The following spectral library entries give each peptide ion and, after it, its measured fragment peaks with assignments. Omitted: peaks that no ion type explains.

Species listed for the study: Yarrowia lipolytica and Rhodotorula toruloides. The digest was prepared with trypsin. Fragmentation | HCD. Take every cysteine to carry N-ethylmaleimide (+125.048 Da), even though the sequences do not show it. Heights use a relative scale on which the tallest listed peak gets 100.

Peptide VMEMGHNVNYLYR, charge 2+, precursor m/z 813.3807
110.071 | 16.1 <Imm-H>
136.075 | 8.2 <Imm-Y>
175.117 | 21.2 <y1>
203.119 | 45.7 <a2>
231.115 | 37.9 <b2>
261.091 | 13.0 <int ME>
338.180 | 13.9 <y2>
360.157 | 36.0 <b3>
451.268 | 12.2 <y3>
539.773 | 59.9 <y8^2+>
568.286 | 30.5 <y9^2+>
614.335 | 10.2 <y4>
633.803 | 38.1 <y10^2+>
657.286 | 18.0 <a6>
685.281 | 26.7 <b6>
689.319 | 28.7 <y11-H2O^2+>
698.328 | 44.7 <y11^2+>
728.371 | 36.8 <y5>
763.847 | 55.5 <y12^2+>
799.324 | 15.7 <b7>
804.372 | 35.3 <parent-H2O^2+>
804.864 | 31.3 <parent-NH3^2+>
827.437 | 37.9 <y6>
898.393 | 13.3 <b8>
941.481 | 99.4 <y7>
1078.539 | 48.0 <y8>
1135.559 | 100.0 <y9>
1266.599 | 50.6 <y10>
1395.647 | 47.5 <y11>
Match confidence: 0.99

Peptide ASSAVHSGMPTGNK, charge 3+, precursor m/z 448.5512
110.071 | 24.6 <Imm-H>
129.101 | 60.0 <y1-H2O>
131.081 | 40.7 <y2^2+>
147.112 | 32.2 <y1>
159.075 | 30.6 <b2>
258.642 | 27.4 <y5^2+>
464.718 | 100.0 <y9^2+>
514.250 | 29.2 <y10^2+>
516.275 | 52.7 <y5>
584.281 | 33.1 <y12-H2O^2+>
593.287 | 90.1 <y12^2+>
636.801 | 94.7 <y13^2+>
704.335 | 26.5 <y7>
791.367 | 66.3 <y8>
928.425 | 37.8 <y9>
Match confidence: 0.99

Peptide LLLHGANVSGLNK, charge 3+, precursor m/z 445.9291
110.071 | 19.9 <Imm-H>
129.101 | 27.0 <y1-H2O>
147.112 | 15.3 <y1>
199.180 | 38.2 <a2>
223.155 | 4.7 <int LH-CO>
227.174 | 14.1 <b2>
244.128 | 6.1 <y2-NH3>
251.149 | 26.0 <int LH>
261.155 | 37.1 <y2>
360.211 | 8.2 <b7^2+>
374.241 | 10.0 <y3>
380.165 | 5.8 <int HGAN>
431.261 | 58.0 <y4>
490.250 | 15.2 <y10-NH3^2+>
498.764 | 39.9 <y10^2+>
501.265 | 5.3 <y5-NH3>
518.293 | 100.0 <y5>
546.793 | 9.6 <y11-NH3^2+>
555.307 | 17.4 <y11^2+>
603.332 | 8.3 <y12-NH3^2+>
605.375 | 12.1 <b6>
611.850 | 21.2 <y12^2+>
617.366 | 8.8 <y6>
691.422 | 9.4 <a7>
702.400 | 8.4 <b7-NH3>
719.419 | 91.2 <b7>
731.410 | 6.6 <y7>
818.487 | 17.0 <b8>
859.467 | 31.7 <y9>
996.506 | 6.5 <y10>
Match confidence: 0.99